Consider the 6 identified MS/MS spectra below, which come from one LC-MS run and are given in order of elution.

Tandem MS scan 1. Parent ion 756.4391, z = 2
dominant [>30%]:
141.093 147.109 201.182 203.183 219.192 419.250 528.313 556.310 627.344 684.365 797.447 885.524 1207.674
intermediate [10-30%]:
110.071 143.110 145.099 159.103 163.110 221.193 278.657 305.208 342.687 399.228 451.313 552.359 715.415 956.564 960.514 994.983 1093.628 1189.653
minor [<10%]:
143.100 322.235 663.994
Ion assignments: y1 +K[+304.2054] at 451.31, y2 +T at 552.36, y3 +Y at 715.42, y5 +GI at 885.52, y6 +A at 956.56, y7 +H at 1093.63, b1 +[+304.2054]-N at 419.25, b2 +H at 556.31, b3 +A at 627.34, b4 +G at 684.37, b4²⁺ at 342.69, b5 +I at 797.45, b5²⁺ at 399.23, b6 +Y at 960.51, a2 at 528.31, imm H at 110.07, cleaved tag at 305.21
Putative IDs:
  [+304.2054]-NHAGIYTK[+304.2054] | 99%
Error: -5.3 ppm
Backbone bonds with an ion: 7 of 7

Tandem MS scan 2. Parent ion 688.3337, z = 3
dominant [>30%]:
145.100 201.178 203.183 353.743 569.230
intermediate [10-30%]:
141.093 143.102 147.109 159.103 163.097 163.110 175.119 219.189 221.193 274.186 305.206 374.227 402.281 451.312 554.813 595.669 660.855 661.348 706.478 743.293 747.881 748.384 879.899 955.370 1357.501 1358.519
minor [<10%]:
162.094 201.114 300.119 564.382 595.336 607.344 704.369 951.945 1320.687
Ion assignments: y1 +K[+304.2054] at 451.31, y3 +VR at 706.48, y3²⁺ at 353.74, y7²⁺ at 554.81, y9 +PD at 1320.69, y9²⁺ at 660.86, y10²⁺ +S at 704.37, y11²⁺ +S at 747.88, b2 +[+304.2054]-C[+45.9877]D at 569.23, b4 +SS at 743.29, b6 +PD at 955.37, b10 at 1357.50, y11²⁺+i at 748.38
Putative IDs:
  [+304.2054]-C[+45.9877]DSSPDSAEDVRK[+304.2054] | 99%
Error: -6.2 ppm
Backbone bonds with an ion: 6 of 12
Organism: Bos taurus

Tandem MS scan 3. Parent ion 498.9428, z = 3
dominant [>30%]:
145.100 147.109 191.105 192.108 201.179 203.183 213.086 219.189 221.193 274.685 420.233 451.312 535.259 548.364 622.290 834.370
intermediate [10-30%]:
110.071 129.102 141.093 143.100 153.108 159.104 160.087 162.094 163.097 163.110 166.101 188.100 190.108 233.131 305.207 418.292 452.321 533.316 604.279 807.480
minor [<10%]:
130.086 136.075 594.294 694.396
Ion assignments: y1 +K[+304.2054] at 451.31, y2 +P at 548.36, y2²⁺ at 274.69, b1 +[+304.2054]-D at 420.23, b2 +D at 535.26, b3 +S at 622.29, b5 +PD at 834.37, b3-H2O at 604.28, a3 at 594.29, internal-PD at 213.09, cleaved tag at 305.21
Putative IDs:
  [+304.2054]-DDSPDLPK[+304.2054] | 99%
Error: -8.1 ppm
Backbone bonds with an ion: 6 of 7
Organism: Bos taurus

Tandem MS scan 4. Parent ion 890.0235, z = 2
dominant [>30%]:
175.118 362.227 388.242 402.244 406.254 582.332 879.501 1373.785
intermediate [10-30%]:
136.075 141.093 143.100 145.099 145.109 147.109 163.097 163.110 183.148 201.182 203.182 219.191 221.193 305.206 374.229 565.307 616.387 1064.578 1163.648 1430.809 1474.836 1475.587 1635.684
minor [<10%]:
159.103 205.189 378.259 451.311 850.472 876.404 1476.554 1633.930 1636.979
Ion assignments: y1 +R at 175.12, y6 at 582.33, y9 +PSI at 879.50, y11 +GQ at 1064.58, y12 +V at 1163.65, y14 +PI at 1373.79, b1 +[+304.2054]-T at 406.25, y6-NH3 at 565.31, a1 at 378.26
Putative IDs:
  [+304.2054]-TPIVGQPSIPGGPVR | 90%
Error: -1.8 ppm
Backbone bonds with an ion: 6 of 14
Organism: Bos taurus

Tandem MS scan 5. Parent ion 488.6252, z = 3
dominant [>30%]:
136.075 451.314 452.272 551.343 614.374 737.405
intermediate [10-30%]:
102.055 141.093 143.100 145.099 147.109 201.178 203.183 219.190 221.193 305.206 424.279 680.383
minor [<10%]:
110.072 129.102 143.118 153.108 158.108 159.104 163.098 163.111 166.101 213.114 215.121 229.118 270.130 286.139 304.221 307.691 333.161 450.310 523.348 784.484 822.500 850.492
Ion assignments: y1 +K[+304.2054] at 451.31, y2 +Y at 614.37, y2²⁺ at 307.69, y4 +GL at 784.48, b1 +[+304.2054]-F at 452.27, b2 +V at 551.34, b3 +E at 680.38, b4 +G at 737.41, b5 +L at 850.49, a1 at 424.28, a2 at 523.35, a5 at 822.50, internal-VE at 229.12, imm E at 102.06, imm Y at 136.08
Putative IDs:
  [+304.2054]-FVEGLYK[+304.2054] | 98%
Error: -7.3 ppm
Backbone bonds with an ion: 6 of 6
Organism: Bos taurus

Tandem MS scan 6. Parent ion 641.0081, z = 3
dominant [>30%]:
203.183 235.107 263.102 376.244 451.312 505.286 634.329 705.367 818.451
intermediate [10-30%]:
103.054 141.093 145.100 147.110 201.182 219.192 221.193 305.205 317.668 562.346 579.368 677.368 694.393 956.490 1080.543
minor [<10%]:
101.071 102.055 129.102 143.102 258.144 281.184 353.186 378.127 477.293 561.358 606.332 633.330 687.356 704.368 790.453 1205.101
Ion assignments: y1 +K[+304.2054] at 451.31, y2 +Q at 579.37, y3 +D at 694.39, y5 +DF at 956.49, b1 +[+304.2054]-A at 376.24, b2 +E at 505.29, b3 +E at 634.33, b4 +A at 705.37, b5 +L at 818.45, b7 +FD at 1080.54, y2-H2O at 561.36, y2-NH3 at 562.35, y3-NH3 at 677.37, b4-H2O at 687.36, a2 at 477.29, a3 at 606.33, a5 at 790.45, internal-FD-CO at 235.11, internal-FD at 263.10, internal-DFD at 378.13, imm E at 102.06
Putative IDs:
  [+304.2054]-AEEALFDFDQK[+304.2054] | 99%
Error: -3.4 ppm
Backbone bonds with an ion: 10 of 10

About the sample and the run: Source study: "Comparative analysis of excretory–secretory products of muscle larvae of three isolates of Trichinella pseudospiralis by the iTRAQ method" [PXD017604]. Sample from Trichinella pseudospiralis. Excretory-secretory products of muscle larvae from three geographic isolates of Trichinella pseudospiralis (Russia, USA, Australia) were compared by iTRAQ-based quantitative proteomics. Each isolate was labelled with two iTRAQ channels, and all six were pooled, so every run holds all isolates. ES proteins digested enzymatically, labelled with iTRAQ (113/117 USA, 114/118 AUS, 115/119 RUS), pooled and fractionated; LC-MS/MS on Q Exactive. Conditions of this sample: material: excretory-secretory products of muscle larvae; time: muscle larva stage; isolates mixed: USA, Australia, Russia (2 channels each). The proteins had been digested by trypsin. Tandem mass spectra were obtained on Q Exactive.